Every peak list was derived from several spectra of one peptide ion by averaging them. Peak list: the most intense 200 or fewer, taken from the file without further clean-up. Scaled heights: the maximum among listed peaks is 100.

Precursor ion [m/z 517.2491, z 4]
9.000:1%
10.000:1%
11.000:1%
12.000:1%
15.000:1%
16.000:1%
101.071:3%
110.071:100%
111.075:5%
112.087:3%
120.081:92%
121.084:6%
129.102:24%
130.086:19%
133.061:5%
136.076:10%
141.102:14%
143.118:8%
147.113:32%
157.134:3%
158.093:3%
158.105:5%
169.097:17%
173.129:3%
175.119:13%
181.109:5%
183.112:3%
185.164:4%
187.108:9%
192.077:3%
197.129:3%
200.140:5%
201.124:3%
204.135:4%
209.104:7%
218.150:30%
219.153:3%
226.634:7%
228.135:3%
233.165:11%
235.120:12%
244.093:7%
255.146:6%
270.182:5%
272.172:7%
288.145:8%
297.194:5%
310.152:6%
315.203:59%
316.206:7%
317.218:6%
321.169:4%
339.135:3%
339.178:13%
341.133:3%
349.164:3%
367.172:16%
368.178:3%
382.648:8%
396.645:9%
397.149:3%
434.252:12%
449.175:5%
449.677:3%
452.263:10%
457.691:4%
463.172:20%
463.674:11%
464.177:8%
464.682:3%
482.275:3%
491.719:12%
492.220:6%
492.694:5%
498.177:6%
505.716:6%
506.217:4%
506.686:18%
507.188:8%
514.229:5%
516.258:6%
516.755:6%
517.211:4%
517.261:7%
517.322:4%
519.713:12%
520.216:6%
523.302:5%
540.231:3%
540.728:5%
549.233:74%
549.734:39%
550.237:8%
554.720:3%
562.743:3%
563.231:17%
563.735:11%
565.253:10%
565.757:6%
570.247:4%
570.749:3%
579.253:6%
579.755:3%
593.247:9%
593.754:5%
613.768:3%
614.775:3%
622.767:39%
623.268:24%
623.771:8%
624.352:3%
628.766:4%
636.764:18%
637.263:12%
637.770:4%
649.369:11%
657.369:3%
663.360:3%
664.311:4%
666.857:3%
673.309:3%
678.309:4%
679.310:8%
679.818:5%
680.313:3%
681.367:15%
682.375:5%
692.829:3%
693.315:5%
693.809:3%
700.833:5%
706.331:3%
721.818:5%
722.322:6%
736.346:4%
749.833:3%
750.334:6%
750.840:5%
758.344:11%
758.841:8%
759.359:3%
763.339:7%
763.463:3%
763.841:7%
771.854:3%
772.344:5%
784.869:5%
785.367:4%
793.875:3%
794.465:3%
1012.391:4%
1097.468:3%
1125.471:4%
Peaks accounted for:
147.113	y1 +K
218.150	y2 +A
315.203	y3 +P
158.105	y3++
452.263	y4 +H
226.634	y4++
523.302	y5 +A
624.352	y6 +T
681.367	y7 +G
794.465	y8 +L
244.093	b2 +DQ
1012.391	b9
1125.471	b10 +L
129.102	y1-H2O
130.086	y1-NH3
200.140	y2-H2O
201.124	y2-NH3
297.194	y3-H2O
434.252	y4-H2O
663.360	y7-H2O
1097.468	a10
310.152	internal-TAH
367.172	internal-GTAH
101.071	Imm-Q
110.071	Imm-H
120.081	Imm-F
136.076	Imm-Y
111.075	Imm-H isotope
121.084	Imm-F isotope
219.153	y2 isotope
316.206	y3 isotope
368.178	internal-GTAH isotope
682.375	y7 isotope
Candidate peptides:
1. DQLNPGEYGLFLGTAHPAK plus a potassium ion in place of a proton (+37.956 Da), site not determined: 0.99

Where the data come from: The biological source of the sample is Escherichia coli. Fragmentation mode: HCD.